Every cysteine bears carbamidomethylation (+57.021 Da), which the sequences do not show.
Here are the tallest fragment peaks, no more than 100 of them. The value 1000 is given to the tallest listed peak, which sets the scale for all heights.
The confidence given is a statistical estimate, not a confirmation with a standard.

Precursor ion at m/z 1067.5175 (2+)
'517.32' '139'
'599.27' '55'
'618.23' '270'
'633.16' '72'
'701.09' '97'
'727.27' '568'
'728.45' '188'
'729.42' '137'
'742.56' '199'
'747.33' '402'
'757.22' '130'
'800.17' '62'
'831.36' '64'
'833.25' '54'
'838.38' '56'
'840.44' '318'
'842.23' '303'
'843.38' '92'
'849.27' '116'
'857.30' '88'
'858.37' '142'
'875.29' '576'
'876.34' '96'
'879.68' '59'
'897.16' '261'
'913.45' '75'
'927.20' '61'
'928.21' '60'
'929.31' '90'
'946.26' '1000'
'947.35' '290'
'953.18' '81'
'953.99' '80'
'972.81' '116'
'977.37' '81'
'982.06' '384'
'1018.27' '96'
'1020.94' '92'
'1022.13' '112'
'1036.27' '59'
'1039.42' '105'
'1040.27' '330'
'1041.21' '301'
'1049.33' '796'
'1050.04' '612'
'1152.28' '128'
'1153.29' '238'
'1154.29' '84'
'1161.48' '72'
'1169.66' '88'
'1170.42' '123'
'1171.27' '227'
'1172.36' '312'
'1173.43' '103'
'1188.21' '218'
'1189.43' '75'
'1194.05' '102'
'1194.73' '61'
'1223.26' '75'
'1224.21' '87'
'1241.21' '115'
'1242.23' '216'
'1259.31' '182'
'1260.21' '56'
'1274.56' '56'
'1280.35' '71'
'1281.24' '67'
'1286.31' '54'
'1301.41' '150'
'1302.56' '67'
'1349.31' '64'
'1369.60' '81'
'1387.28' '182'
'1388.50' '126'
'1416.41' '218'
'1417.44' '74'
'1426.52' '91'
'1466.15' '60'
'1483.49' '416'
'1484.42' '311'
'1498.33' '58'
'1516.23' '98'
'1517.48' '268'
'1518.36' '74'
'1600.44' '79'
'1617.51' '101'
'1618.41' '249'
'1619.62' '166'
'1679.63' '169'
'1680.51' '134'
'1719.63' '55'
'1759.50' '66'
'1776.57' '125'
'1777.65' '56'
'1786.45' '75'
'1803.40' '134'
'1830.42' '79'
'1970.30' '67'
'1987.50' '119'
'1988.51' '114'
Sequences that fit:
1. GNWGTTTDEILAQETGEALK 99%
PTMs: none
Elemental formula: C91H144N24O35
Theoretical neutral mass: 2133.0226 Da
Precursor mass error: -1.0 ppm
Backbone bonds with an ion: 15 of 19
Order not fixed by the main ion series: G1-N2, G16-E17, A18-L19
Ions assigned:
618.23  y6
701.09  b7-NH3
747.33  y7
833.25  b8
875.29  y8
876.34  y8 iso1
879.68  y17-H2O++
946.26  y9
947.35  y9 iso1
982.06  y18++
1170.42  b11-H2O
1171.27  b11-NH3
1172.36  y11
1173.43  y11 iso1
1188.21  b11
1241.21  b12-H2O
1242.23  b12-NH3
1259.31  b12
1260.21  b12 iso1
1301.41  y12
1302.56  y12 iso1
1387.28  b13
1416.41  y13
1417.44  y13 iso1
1498.33  b14-H2O
1516.23  b14
1517.48  y14
1518.36  y14 iso1
1617.51  b15
1618.41  y15
1719.63  y16
1759.50  y17-NH3
1776.57  y17
1777.65  y17 iso1
1786.45  b17-NH3
1803.40  b17
1987.50  b19
1988.51  b19 iso1

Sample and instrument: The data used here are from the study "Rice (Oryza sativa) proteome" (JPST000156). Derived from Oryza sativa. Enzyme used for proteolysis: trypsin. Instrument | LTQ Orbitrap. MS2 resolution: low (0.5 m/z tolerance).